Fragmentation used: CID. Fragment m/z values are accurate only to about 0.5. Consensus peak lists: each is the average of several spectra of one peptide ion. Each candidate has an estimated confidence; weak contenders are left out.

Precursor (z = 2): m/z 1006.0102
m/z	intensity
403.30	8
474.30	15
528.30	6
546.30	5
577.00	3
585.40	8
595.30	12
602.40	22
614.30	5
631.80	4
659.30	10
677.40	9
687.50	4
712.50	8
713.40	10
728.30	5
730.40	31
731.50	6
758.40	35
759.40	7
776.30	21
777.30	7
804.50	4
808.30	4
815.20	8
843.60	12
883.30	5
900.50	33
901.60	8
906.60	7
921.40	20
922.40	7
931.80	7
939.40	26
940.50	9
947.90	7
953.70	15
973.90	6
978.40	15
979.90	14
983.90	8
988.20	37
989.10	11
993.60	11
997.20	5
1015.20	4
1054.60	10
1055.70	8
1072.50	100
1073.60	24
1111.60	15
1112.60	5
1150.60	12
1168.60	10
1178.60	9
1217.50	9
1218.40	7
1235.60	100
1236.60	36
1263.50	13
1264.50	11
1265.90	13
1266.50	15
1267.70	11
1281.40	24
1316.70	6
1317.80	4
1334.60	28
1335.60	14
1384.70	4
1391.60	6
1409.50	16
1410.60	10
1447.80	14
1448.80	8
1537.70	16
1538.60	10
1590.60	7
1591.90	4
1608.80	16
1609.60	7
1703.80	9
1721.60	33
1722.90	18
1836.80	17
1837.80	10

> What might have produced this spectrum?
- EAYSLLVYGDGLQQALDR: 0.99

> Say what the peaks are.
403.30 (y3+); 474.30 (y4+); 602.40 (y5+); 730.40 (y6+); 843.60 (y7+); 900.50 (y8+); 1072.50 (y10+); 1235.60 (y11+); 1334.60 (y12+); 1447.80 (y13+); 677.40 (b6+); 776.30 (b7+); 939.40 (b8+); 1111.60 (b10+); 1168.60 (b11+); 1281.40 (b12+); 1409.50 (b13+); 1537.70 (b14+); 1608.80 (b15+); 1721.60 (b16+); 1836.80 (b17+); 713.40 (y6-NH3+); 883.30 (y8-NH3+); 1217.50 (y11-H2O+); 1316.70 (y12-H2O+); 546.30 (b5-H2O+); 659.30 (b6-H2O+); 758.40 (b7-H2O+); 921.40 (b8-H2O+); 978.40 (b9-H2O+); 1150.60 (b11-H2O+); 1263.50 (b12-H2O+); 1391.60 (b13-H2O+); 1590.60 (b15-H2O+); 1591.90 (b15-NH3+); 1703.80 (b16-H2O+); 997.20 (parent-H2O++); 731.50 (y6+ isotope); 759.40 (b7-H2O+ isotope); 777.30 (b7+ isotope); 901.60 (y8+ isotope); 922.40 (b8-H2O+ isotope); 940.50 (b8+ isotope); 1073.60 (y10+ isotope); 1112.60 (b10+ isotope); 1218.40 (y11-H2O+ isotope); 1236.60 (y11+ isotope); 1264.50 (b12-H2O+ isotope); 1317.80 (y12-H2O+ isotope); 1335.60 (y12+ isotope); 1410.60 (b13+ isotope); 1448.80 (y13+ isotope); 1538.60 (b14+ isotope); 1837.80 (b17+ isotope)

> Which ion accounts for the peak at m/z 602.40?
You are looking at y5+ at m/z 602.40, which corresponds to the last 5 residues (QALDR), charge 1+.

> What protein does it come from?
Uncharacterized protein C663.15c (SPCC663.15c, O74521), residues 184 to 201.